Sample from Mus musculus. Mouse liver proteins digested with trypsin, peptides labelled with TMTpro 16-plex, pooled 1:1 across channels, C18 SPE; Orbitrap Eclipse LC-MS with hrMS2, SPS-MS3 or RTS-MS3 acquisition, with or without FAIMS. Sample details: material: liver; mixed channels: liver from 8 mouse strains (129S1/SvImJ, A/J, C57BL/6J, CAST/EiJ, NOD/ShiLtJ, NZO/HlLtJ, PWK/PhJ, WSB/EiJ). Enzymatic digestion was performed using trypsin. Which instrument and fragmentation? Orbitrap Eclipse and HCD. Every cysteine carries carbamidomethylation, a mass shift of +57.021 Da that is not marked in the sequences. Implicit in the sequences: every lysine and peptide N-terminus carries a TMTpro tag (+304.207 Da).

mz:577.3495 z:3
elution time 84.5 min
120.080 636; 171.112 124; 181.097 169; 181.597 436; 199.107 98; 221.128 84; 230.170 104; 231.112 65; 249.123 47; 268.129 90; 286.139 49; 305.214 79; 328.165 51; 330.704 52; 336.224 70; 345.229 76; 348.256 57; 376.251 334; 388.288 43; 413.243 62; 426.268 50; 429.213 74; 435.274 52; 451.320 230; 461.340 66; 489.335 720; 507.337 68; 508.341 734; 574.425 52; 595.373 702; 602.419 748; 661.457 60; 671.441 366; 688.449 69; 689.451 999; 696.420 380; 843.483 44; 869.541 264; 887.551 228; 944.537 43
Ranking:
#1 ALLSPTFTSGK, probability 99%
Molecular formula: C67[13C]14H134N14[15N]4O22
Calculated mass: 1729.0271 Da
Intensity explained: 87%
Observed mass: 1729.027 Da
Stretches of unproven order: none
Peaks accounted for: imm(F) (120.080) | int. PT-28 (171.112) | int. PT-18 (181.097) | int. PT (199.107) | int. TF-28 (221.128) | int. TF-18 (231.112) | int. TF (249.123) | int. SPT-18 (268.129) | int. SPT (286.139) | cleaved tag (305.214) | a1 (348.256) | b1 (376.251) | y5-18^2 (413.243) | y1 (451.320) | a2 (461.340) | b2 (489.335) | y2 (508.341) | a3 (574.425) | y3 (595.373) | b3 (602.419) | a4 (661.457) | b4-18 (671.441) | b4 (689.451) | y4 (696.420) | y5 (843.483) | b6-18 (869.541) | b6 (887.551) | y6 (944.537)